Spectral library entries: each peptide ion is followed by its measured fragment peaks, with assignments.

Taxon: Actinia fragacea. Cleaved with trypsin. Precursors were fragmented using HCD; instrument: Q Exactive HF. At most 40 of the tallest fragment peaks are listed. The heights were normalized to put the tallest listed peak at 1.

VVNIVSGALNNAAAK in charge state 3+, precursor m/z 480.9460
1) 102.056:0.084
2) 120.081:0.277
3) 129.103:0.391 y1-H2O
4) 130.087:0.173 y1-NH3
5) 136.076:0.175
6) 145.061:0.093 int. SG
7) 147.113:0.305 y1
8) 157.134:0.101
9) 171.150:0.654 a2
10) 175.119:0.107
11) 183.113:0.139
12) 199.144:0.363 b2
13) 200.140:0.688 y2-H2O
14) 201.124:0.112 y2-NH3
15) 214.119:0.209 int. VN
16) 215.139:0.086
17) 216.098:0.122 int. SGA
18) 218.150:0.233 y2
19) 221.129:0.135
20) 228.135:0.454 int. NI
21) 229.093:0.135 int. NN
22) 289.188:0.244 y3
23) 300.131:0.238 int. NNA
24) 313.187:0.890 b3
25) 327.203:0.298 int. VNI
26) 360.224:0.229 y4
27) 371.167:0.153 int. NNAA
28) 398.277:0.213 a4
29) 426.271:0.394 b4
30) 439.231:0.085
31) 474.267:0.301 y5
32) 536.320:0.090
33) 552.314:0.104
34) 571.284:0.195 y6-NH3
35) 588.310:1.000 y6
36) 701.394:0.449 y7
37) 829.453:0.176 y9
38) 899.461:0.107 y10-NH3
39) 916.484:0.351 y10
40) 1015.552:0.114 y11
How sure: near certain